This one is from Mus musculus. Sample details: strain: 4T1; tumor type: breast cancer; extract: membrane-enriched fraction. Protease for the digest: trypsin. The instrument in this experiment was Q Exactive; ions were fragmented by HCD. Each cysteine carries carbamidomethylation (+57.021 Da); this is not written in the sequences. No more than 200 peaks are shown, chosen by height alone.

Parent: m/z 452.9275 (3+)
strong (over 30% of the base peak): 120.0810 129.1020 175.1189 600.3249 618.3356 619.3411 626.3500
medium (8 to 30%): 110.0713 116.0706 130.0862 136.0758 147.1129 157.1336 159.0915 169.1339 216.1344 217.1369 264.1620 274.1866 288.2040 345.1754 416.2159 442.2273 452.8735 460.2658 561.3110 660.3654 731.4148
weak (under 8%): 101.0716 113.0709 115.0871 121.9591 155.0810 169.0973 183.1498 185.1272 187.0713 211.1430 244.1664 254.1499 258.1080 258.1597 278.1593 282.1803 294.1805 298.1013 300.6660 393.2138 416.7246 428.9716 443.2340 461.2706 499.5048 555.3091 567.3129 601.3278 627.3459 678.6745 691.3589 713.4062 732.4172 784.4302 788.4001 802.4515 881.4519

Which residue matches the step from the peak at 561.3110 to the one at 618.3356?
Observed difference: 57.0246. Matching residue: glycine (G). Residue mass: 57.0215.

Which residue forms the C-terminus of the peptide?
R (arginine).

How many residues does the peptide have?
12 residues long.

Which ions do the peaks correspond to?
y1+ +R at 175.1189, y2+ +V at 274.1866, y3+ +W at 460.2658, y4+ +T at 561.3110, y5+ +G at 618.3356, y6+ +L at 731.4148, y7+ +A at 802.4515, b2+ +SK at 216.1344, b3+ +E at 345.1754, b4+ +P at 442.2273, b5+ +I at 555.3091, b5++ at 278.1593, b6+ +A at 626.3500, y5-H2O+ at 600.3249, y5-H2O++ at 300.6660, y6-H2O+ at 713.4062, y7-H2O+ at 784.4302, y7-NH3++ at 393.2138, internal IA-CO at 157.1336, internal PI-CO at 183.1498, internal IA at 185.1272, internal PI at 211.1430, internal PIA at 282.1803, immonium W at 159.0915, b4+ isotope at 443.2340, y3+ isotope at 461.2706, y5-H2O+ isotope at 601.3278, y5+ isotope at 619.3411, y6+ isotope at 732.4172

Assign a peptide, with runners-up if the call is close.
SKEPIALGTWVR - 0.99